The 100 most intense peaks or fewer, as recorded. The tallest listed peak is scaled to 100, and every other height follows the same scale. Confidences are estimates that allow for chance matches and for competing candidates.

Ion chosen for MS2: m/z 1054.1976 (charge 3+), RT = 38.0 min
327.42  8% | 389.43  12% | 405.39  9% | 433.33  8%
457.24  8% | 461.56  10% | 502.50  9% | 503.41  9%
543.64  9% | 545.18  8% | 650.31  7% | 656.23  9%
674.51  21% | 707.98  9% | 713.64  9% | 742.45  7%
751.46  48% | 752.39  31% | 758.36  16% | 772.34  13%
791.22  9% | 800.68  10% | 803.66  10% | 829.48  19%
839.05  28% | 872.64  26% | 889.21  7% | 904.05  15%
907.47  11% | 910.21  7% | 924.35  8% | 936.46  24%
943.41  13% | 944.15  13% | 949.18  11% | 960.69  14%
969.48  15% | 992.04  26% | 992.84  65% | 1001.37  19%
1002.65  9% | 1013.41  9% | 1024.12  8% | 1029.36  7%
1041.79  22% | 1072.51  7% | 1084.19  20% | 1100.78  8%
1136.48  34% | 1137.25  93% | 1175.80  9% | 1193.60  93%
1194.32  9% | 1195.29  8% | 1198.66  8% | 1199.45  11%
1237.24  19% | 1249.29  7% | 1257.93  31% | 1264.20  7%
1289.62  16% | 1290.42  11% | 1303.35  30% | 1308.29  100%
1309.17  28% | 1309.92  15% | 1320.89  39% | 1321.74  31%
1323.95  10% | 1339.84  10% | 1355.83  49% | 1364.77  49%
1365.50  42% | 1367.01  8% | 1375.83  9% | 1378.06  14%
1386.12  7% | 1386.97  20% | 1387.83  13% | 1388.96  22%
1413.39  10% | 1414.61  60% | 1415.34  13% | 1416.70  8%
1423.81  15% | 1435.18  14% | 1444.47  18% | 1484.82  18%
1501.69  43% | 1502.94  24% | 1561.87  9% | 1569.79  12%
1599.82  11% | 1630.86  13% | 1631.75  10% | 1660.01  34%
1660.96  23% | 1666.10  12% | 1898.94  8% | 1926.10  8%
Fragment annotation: 433.33 is b4, 545.18 is y4, 674.51 is y5, 751.46 is y12++, 758.36 is b7-H2O or y19+++, 839.05 is y21+++, 872.64 is y14++ or y22+++, 889.21 is b8, 910.21 is y23+++, 936.46 is y15++, 943.41 is y24+++ or b9-NH3, 1001.37 is y16++, 1072.51 is b10-NH3, 1136.48 is y19++, 1193.60 is y20++, 1257.93 is y21++, 1289.62 is b12, 1290.42 is b12 isotope, 1303.35 is y10, 1308.29 is y22++, 1355.83 is y23-H2O++, 1364.77 is y23++, 1414.61 is y24++, 1484.82 is b26-H2O++ or y12-NH3, 1501.69 is y12, 1630.86 is y13, 1631.75 is y13 isotope, 1660.01 is b15, 1660.96 is b15 isotope
Rank 1: ADFVLTEIAEAEKLEPTEEELEEEIKR [99%]
Modified residues: none
Theoretical neutral mass: 3159.5711 Da
Precursor error: -0.0 ppm
Matched intensity: 44%
Protein: Trigger factor (tig, A0ABT5UNS9)
Location: 358-384
Observed mass: 3159.571 Da
Residues whose order the peaks leave open: A1-F3, A9-A11, K13-L14, P16-T17, E18-E22, E24-R27

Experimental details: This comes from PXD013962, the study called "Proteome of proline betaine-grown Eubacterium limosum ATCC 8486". Species: Eubacterium limosum. The study asks which enzymes let the human gut acetogen Eubacterium limosum demethylate proline betaine to N-methyl proline. Cells grown on defined medium with proline betaine were profiled by proteomics, and the proteomes were compared with lactate-grown cells to find the proline betaine:tetrahydrofolate methyltransferase system. Sample details: strain: ATCC 8486; material: cells; medium: defined medium with 50 mM proline betaine; treatment: growth substrate proline betaine. Digestion protease: trypsin. The spectra were recorded on Orbitrap Fusion. The fragment scans are low resolution (about ±0.5 m/z).